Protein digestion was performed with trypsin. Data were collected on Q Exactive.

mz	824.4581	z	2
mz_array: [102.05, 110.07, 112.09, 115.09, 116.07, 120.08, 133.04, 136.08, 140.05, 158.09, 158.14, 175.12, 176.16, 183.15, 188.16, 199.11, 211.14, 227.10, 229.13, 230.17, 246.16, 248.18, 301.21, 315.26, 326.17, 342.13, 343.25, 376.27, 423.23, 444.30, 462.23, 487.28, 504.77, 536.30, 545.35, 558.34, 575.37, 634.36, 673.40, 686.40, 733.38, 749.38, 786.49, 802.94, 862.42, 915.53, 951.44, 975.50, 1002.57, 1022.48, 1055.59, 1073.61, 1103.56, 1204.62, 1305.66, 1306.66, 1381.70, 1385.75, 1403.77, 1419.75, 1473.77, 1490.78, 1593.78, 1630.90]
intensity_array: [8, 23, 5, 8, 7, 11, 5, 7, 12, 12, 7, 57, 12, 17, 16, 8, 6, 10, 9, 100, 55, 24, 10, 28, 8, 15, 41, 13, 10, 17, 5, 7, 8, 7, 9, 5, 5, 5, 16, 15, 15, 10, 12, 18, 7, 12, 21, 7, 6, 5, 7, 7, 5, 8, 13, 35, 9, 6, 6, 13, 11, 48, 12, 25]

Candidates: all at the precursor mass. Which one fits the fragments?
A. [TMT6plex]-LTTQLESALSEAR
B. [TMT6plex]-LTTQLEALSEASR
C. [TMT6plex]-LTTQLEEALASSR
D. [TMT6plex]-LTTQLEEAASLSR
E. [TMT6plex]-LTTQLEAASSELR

Option A. Totals of matched b and y ions: 17 for A, 14 for B, 13 for C, 13 for D and 13 for E.

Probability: 0.99
Annotated peaks: y1 at 175.12; y2 at 246.16; y4 at 462.23; y7 at 733.38; y8 at 862.42; y9 at 975.50; y10 at 1103.56; y11 at 1204.62; y12 at 1305.66; b1 at 343.25; b2 at 444.30; b3 at 545.35; b4 at 673.40; b5 at 786.49; b6 at 915.53; b7 at 1002.57; b8 at 1073.61; y1-17 at 158.09; y2-17 at 229.13; b8-18 at 1055.59; a1 at 315.26; immonium E at 102.05; immonium R-17 at 112.09; tag ion at 230.17